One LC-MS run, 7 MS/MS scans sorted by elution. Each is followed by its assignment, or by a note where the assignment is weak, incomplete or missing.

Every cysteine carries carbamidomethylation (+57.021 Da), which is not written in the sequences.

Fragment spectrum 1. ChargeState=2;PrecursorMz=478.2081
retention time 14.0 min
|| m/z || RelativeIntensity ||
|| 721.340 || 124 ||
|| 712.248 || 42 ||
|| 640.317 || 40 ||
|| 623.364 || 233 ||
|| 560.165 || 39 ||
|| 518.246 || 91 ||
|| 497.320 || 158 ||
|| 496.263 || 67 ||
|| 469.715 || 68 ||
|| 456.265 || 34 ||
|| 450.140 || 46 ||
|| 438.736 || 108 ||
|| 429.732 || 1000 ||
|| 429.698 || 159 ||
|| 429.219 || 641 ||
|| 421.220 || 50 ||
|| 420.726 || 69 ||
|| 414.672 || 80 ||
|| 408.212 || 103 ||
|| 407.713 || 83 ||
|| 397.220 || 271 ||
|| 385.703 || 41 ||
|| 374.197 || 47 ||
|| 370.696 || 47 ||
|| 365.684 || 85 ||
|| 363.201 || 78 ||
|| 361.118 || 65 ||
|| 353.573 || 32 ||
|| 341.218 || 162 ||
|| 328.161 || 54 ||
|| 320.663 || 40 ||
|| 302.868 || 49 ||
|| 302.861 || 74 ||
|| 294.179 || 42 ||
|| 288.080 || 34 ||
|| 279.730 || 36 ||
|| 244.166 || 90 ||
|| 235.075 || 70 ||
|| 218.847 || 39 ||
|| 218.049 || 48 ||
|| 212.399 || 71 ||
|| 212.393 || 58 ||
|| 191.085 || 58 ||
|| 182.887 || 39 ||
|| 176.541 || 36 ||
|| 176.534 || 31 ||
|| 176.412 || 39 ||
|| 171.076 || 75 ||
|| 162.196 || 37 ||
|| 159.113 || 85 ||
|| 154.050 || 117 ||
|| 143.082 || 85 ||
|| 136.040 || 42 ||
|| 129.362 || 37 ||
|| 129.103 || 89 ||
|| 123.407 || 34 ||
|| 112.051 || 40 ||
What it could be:
1. SM[Oxidation]GS[Phospho]PRPK | 99%
Matched intensity: 29% | Protein match: Beta-adducin (ADD2, P35612) | Taxon: Homo sapiens
Assigned peaks: 129.103 y1-18, 171.076 b2-64, 235.075 b2, 244.166 y2, 361.118 b4-98, 385.703 y7-98^2+, 429.219 precursor-98^2+, 497.320 y4, 623.364 y6-98, 712.248 b6, 721.340 y6

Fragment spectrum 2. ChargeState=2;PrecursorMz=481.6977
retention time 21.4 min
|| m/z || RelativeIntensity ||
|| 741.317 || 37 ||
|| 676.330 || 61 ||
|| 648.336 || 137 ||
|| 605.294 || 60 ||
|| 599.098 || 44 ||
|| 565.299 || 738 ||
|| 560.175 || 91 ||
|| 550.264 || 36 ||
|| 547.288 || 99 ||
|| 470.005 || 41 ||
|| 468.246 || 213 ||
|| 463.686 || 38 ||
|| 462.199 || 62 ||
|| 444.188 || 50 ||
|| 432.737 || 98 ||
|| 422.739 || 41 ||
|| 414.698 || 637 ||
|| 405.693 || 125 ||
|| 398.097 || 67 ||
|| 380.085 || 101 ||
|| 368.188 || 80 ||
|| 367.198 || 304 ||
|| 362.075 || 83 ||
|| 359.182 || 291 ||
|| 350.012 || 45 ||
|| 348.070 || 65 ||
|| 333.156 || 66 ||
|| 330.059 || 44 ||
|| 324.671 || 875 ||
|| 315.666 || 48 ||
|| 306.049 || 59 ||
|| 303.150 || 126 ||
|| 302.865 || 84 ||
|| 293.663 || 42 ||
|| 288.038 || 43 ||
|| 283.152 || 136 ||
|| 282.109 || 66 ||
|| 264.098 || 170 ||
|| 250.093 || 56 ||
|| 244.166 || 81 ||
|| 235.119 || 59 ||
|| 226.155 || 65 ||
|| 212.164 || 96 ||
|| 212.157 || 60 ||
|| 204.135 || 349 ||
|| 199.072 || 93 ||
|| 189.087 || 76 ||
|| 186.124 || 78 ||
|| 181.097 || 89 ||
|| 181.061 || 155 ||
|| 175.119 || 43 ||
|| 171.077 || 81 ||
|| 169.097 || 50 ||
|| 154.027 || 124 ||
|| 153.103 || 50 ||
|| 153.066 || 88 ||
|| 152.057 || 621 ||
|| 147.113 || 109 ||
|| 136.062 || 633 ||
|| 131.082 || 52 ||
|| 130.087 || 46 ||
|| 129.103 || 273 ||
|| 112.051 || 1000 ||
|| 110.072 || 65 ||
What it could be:
1. EST[Phospho]PTYGK | 80%
2. ES[Phospho]TPTYGK | 20%
The fragments leave the site open.
Protein match: Connector enhancer of kinase suppressor of ras 2 (CNKSR2, Q8WXI2) | Taxon: Homo sapiens
Assigned peaks, assuming the first: 129.103 y1-18, 130.087 y1-17, 147.113 y1, 186.124 y2-18, 189.087 a2, 199.072 b2-18, 204.135 y2, 283.152 y5^2+, 324.671 y6-98^2+, 367.198 y3, 368.188 y7-98^2+, 380.085 b3-18, 398.097 b3, 468.246 y4, 547.288 y5-18, 565.299 y5, 648.336 y6-98

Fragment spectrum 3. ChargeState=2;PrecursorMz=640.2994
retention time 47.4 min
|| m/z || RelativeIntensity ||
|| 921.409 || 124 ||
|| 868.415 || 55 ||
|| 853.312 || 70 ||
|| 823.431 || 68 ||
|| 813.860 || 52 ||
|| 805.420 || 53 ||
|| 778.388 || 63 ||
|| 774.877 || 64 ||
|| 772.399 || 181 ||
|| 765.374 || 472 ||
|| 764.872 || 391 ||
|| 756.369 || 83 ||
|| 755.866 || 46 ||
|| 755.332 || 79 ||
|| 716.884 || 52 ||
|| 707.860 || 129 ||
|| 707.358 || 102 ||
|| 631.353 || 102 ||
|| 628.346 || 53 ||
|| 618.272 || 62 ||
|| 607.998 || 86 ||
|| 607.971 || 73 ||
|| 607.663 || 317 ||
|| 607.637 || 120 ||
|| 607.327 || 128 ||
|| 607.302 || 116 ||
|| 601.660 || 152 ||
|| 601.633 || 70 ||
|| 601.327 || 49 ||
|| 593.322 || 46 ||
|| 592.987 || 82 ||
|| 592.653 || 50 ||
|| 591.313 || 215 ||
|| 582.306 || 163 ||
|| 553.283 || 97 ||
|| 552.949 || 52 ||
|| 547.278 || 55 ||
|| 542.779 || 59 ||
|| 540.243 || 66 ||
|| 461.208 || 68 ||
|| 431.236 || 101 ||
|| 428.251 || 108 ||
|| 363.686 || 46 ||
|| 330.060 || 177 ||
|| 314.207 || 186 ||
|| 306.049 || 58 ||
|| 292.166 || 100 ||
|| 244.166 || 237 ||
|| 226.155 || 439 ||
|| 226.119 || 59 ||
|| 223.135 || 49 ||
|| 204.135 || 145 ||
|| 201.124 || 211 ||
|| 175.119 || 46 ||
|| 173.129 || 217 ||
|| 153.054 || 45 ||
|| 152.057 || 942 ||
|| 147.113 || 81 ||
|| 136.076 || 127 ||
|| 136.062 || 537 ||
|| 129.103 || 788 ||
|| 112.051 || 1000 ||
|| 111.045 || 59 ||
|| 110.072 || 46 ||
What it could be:
1. SIIIHT[Phospho]SEDGK | 60%
2. SIIIHTS[Phospho]EDGK | 30%
The fragments leave the site open.
Protein match: Cannabinoid receptor 1 (CNR1, P21554) | Taxon: Homo sapiens
Assigned peaks, assuming the first: 110.072 imm. H, 129.103 y1-18, 147.113 y1, 173.129 a2, 201.124 b2, 204.135 y2, 314.207 b3, 540.243 y9^2+, 591.313 precursor-98^2+, 618.272 y6-98, 755.332 y7-98, 853.312 y7, 868.415 y8-98

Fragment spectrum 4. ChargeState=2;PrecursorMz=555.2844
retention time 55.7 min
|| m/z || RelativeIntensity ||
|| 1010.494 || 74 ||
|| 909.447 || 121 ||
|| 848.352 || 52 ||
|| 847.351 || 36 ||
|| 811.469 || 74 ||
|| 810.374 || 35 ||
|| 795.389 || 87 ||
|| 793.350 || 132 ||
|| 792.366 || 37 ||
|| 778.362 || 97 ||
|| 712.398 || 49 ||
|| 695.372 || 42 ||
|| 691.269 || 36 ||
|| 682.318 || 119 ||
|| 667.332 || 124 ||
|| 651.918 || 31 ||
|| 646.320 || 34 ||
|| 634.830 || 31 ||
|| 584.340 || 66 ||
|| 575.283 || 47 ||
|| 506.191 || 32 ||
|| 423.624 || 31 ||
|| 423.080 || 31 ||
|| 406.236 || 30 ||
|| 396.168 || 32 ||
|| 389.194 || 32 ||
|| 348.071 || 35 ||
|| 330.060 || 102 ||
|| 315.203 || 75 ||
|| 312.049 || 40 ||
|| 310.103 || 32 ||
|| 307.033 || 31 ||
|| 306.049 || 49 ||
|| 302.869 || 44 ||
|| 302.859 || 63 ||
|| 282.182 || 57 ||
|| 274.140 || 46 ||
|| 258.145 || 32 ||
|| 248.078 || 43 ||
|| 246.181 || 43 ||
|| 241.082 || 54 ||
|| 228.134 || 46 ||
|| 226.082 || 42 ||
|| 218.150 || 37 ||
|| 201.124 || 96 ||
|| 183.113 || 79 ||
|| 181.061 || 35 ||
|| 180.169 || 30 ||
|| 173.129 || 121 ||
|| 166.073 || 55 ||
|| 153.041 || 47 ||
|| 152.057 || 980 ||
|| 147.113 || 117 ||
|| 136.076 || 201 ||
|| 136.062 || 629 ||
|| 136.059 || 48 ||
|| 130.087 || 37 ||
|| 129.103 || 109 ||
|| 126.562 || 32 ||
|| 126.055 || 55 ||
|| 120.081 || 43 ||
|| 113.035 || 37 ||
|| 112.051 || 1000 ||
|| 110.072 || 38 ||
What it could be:
1. VTVQSLS[Phospho]PAK | 85%
2. VTVQS[Phospho]LSPAK | 10%
The fragments leave the site open.
Matched intensity: 24% | Protein match: Striated muscle preferentially expressed protein kinase (SPEG, Q15772) | Taxon: Homo sapiens
Assigned peaks, assuming the first: 129.103 y1-18, 130.087 y1-17, 147.113 y1, 173.129 a2, 183.113 b2-18, 201.124 b2, 218.150 y2, 282.182 b3-18, 315.203 y3, 406.236 y8-98^2+, 584.340 y6-98, 682.318 y6, 712.398 y7-98, 792.366 y7-18, 793.350 y7-17, 810.374 y7, 811.469 y8-98, 909.447 y8, 1010.494 y9

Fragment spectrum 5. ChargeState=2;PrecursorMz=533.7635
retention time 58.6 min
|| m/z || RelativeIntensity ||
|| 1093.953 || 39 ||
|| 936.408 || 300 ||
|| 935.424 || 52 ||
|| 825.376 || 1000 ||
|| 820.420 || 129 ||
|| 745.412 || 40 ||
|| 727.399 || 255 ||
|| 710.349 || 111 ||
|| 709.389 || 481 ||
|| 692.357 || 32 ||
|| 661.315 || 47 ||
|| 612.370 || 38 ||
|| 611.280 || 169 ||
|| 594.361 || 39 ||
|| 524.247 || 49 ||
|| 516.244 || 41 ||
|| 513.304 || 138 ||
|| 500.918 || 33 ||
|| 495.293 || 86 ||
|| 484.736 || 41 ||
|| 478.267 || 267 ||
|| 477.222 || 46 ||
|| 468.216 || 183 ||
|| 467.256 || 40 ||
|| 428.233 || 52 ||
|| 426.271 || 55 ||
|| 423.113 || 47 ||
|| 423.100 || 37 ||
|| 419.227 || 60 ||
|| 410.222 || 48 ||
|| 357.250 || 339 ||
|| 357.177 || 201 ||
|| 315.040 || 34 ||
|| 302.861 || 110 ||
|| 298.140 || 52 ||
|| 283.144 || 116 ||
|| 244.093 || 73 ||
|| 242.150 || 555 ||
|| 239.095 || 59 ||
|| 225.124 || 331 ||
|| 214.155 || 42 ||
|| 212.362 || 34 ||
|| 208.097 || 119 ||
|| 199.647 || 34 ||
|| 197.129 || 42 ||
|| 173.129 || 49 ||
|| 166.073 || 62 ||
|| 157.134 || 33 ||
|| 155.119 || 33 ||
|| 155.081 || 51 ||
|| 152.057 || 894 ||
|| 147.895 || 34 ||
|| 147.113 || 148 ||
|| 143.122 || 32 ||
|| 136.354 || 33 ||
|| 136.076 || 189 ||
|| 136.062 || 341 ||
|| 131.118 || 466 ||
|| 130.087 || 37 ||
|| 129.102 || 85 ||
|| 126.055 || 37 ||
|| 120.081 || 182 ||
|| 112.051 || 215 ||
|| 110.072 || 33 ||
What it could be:
1. LQDVSS[Phospho]PLK | 99%
Matched intensity: 47% | Protein match: Docking protein 5 (DOK5, Q9P104) | Taxon: Homo sapiens
Assigned peaks: 129.102 y1-18, 130.087 y1-17, 147.113 y1, 214.155 a2, 225.124 b2-17, 242.150 b2, 244.093 int. QD, 357.177 b3, 357.250 y3, 426.271 y4-98, 428.233 y8-98^2+, 468.216 y8-18^2+, 477.222 y8^2+, 513.304 y5-98, 524.247 y4, 611.280 y5, 612.370 y6-98, 710.349 y6, 727.399 y7-98, 825.376 y7, 935.424 y8-18, 936.408 y8-17

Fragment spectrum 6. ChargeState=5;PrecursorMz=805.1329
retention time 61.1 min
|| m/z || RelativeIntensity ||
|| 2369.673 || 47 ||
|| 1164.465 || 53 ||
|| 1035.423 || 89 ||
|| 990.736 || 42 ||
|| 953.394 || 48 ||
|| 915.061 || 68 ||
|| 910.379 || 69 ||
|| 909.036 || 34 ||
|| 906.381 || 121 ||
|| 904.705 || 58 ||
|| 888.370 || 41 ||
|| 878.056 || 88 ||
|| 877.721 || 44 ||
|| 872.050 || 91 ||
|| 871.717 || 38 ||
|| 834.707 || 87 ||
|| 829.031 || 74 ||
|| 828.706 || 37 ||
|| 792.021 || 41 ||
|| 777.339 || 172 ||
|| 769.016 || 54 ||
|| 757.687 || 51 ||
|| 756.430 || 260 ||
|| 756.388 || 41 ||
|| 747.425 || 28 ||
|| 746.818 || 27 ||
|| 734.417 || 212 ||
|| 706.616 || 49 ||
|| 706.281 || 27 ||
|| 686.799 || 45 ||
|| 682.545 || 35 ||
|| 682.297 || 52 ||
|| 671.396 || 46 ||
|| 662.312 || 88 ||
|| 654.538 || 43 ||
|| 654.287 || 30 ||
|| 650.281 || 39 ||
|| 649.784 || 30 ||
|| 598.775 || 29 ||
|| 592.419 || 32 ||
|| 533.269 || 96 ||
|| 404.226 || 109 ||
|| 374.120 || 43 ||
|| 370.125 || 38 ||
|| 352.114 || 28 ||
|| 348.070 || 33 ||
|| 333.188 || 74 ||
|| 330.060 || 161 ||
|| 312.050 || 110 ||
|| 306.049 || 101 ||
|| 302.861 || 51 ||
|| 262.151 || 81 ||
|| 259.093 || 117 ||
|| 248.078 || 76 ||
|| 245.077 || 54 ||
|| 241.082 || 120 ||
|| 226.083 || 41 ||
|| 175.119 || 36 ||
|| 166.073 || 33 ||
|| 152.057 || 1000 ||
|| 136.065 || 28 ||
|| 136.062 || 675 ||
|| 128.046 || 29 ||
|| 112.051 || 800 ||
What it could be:
1. QGEDLAHVQHPTGAGPHAQEEDS[Phospho]QEEEEEDEEAASR | 70%
2. QGEDLAHVQHPT[Phospho]GAGPHAQEEDSQEEEEEDEEAASR | 20%
The fragments leave the site open.
Protein match: Transmembrane protein 51 (TMEM51, Q9NW97) | Taxon: Homo sapiens
Assigned peaks, assuming the first: 175.119 y1, 262.151 y2, 333.188 y3, 404.226 y4, 533.269 y5, 662.312 y6, 769.016 b22^3+, 777.339 y7, 888.370 y8-18, 906.381 y8, 910.379 b25^3+, 953.394 b26^3+, 1035.423 y9, 1164.465 y10

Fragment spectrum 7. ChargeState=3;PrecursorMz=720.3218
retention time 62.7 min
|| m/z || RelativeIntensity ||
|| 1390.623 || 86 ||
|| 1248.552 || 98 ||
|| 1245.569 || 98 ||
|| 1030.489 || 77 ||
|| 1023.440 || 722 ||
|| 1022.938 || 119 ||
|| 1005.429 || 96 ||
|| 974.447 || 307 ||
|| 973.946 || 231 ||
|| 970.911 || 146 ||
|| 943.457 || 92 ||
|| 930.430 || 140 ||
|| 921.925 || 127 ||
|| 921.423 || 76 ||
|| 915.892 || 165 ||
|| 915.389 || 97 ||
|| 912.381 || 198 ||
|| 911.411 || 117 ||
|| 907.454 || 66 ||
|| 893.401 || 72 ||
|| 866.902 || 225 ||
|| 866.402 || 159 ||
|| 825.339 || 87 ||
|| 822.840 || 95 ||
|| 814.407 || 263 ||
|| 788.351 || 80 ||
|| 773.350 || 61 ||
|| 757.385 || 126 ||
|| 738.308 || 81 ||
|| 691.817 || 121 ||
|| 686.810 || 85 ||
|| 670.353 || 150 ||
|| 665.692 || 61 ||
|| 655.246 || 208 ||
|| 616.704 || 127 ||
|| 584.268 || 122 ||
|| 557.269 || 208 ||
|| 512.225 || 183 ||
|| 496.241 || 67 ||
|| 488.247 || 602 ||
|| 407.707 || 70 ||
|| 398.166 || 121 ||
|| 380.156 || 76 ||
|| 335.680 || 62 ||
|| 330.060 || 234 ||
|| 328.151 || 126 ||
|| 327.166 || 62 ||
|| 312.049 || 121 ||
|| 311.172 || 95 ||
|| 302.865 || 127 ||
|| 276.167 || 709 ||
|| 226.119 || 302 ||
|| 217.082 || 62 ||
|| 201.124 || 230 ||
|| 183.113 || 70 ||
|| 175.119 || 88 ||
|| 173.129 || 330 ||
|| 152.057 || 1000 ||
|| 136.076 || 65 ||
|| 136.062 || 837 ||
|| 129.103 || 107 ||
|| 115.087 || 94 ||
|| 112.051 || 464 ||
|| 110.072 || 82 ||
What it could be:
1. LSQSVYHGASSEGSLS[Phospho]PDTR via the M+1 peak | 90%
Matched intensity: 56%
Assigned peaks: 110.072 imm. H, 136.076 imm. Y, 173.129 a2, 175.119 y1, 183.113 b2-18, 201.124 b2, 217.082 int. SE, 276.167 y2, 311.172 b3-18, 335.680 y6-98^2+, 407.707 y8-98^2+, 488.247 y4, 557.269 y5-98, 655.246 y5, 670.353 y6-98, 686.810 b14-18^2+, 691.817 y14-98^2+, 757.385 y7-98, 773.350 y15-98^2+, 814.407 y8-98, 866.402 y17-98^2+, 866.902 y17-98^2+ isotope, 912.381 y8, 915.389 y17^2+, 915.892 y17^2+ isotope, 930.430 y18-98^2+, 943.457 b9, 970.911 y18-17^2+, 973.946 y19-98^2+, 974.447 y19-98^2+ isotope, 1022.938 y19^2+, 1023.440 y19^2+ isotope, 1030.489 b10, 1245.569 y13-98, 1390.623 b14

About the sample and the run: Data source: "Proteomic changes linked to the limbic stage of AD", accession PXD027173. Taxonomy: Homo sapiens. Postmortem brain regions affected in the limbic stage of Alzheimer's disease (Braak III-IV) were compared with control brains by global proteomics, acetylation stoichiometry and phosphoproteomics. The regions are total hippocampus, CA1, entorhinal cortex and perirhinal cortex. Only 7 runs are deposited here, all from Alzheimer's disease tissue, mostly phosphoproteome runs. Conditions of this sample: material: brain tissue, entorhinal cortex; clinical group: Alzheimer's disease (Braak stage III-IV); extract: Fe(III)-IMAC phosphopeptide enrichment. Digestion enzyme: trypsin. Recorded with HCD fragmentation (instrument: Q Exactive HF).